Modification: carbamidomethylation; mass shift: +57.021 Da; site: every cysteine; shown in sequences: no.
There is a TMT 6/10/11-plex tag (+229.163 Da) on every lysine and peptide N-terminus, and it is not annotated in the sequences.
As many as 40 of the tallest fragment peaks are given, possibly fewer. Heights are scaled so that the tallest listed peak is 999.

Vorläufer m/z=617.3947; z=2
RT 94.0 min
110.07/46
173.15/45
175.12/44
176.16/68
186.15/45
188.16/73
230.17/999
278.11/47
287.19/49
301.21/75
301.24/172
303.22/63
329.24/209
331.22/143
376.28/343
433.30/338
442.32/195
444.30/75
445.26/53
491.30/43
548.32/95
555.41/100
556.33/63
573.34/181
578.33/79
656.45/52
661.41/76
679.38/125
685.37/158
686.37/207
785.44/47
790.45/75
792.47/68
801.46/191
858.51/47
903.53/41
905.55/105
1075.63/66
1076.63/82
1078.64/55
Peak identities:
mz,ion
230.17,cleaved tag
301.24,a1
329.24,b1
376.28,y1
442.32,b2
491.30,y2
555.41,b3
578.33,y3
656.45,b4
679.38,y4
792.47,y5
858.51,b6
905.55,y6
Best hit: VLLTSDK, 99%
Modifications: only the fixed ones
Theoretical neutral mass: 1232.7746 Da
Matched intensity: 50%
Backbone bonds with an ion: 6 of 6
Measured neutral mass: 1232.775 Da
Residues whose order the peaks leave open: none
Likely co-fragmented peptide: TIELDGK (2+, m/z 617.38): y2 433.30, b2 444.30, y3 548.32, b3 573.34, y4 661.41, y5 790.45, b5 801.46, y6 903.53

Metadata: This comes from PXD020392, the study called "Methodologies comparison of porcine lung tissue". Species: Sus scrofa domesticus. Experimental condition: material: lung tissue; tmt mix: control and hydrogen sulfide inhalation lung samples; fraction: fraction 4. The proteins had been digested by trypsin. For these measurements the instrument was Orbitrap Fusion Lumos and fragmentation was done by HCD.